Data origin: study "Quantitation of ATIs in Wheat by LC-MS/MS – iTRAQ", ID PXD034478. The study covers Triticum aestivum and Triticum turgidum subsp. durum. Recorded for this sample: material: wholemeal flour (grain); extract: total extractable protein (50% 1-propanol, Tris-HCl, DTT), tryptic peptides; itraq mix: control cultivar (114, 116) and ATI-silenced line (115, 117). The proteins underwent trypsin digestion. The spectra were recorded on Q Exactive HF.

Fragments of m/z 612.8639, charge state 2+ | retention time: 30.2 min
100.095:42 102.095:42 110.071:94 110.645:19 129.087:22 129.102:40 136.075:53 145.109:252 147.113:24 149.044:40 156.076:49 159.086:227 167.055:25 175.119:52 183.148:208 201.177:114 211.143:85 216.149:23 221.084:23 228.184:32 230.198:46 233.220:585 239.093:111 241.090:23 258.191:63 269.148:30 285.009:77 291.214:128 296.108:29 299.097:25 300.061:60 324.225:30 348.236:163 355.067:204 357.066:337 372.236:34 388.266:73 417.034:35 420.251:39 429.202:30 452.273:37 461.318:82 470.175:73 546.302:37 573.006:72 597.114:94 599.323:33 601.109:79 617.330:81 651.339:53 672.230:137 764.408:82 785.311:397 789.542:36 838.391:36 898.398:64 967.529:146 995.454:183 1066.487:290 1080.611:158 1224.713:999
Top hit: [iTRAQ4plex]-LGGSSAFIGK[iTRAQ4plex] 90%
Mods: an iTRAQ 4-plex tag on the N-terminus and an iTRAQ 4-plex tag on K10 | Monoisotopic mass: 1223.7118 Da | Precursor error: +1.2 ppm | Backbone bonds with an ion: 7 of 9 | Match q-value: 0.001
Peak annotations:
| m/z | ion |
|---|---|
| 145.109 | whole tag |
| 230.198 | a1 |
| 258.191 | b1 |
| 291.214 | y1 |
| 348.236 | y2 |
| 372.236 | b3 |
| 461.318 | y3 |
| 546.302 | b5 |
| 599.323 | b6-H2O |
| 617.330 | b6 |
| 764.408 | b7 |
| 967.529 | y9 |
| 1224.713 | parent |